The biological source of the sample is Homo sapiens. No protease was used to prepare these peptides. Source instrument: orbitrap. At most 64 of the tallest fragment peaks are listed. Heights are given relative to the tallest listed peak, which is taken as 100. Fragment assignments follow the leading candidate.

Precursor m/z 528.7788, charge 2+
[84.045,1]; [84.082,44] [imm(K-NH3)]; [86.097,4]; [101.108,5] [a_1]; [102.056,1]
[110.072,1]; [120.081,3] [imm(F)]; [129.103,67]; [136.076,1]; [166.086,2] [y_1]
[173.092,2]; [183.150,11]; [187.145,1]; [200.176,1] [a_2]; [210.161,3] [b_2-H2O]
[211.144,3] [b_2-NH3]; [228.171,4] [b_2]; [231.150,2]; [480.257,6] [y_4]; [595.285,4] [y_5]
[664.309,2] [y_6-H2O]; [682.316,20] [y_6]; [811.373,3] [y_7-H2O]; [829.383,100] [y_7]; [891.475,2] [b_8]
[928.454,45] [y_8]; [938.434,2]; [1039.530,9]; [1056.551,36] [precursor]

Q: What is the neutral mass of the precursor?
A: Take the m/z, subtract 1.00728, multiply what remains by 2, and you get 1055.543 Da.

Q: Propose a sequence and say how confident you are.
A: KVFSDRSAF (99%)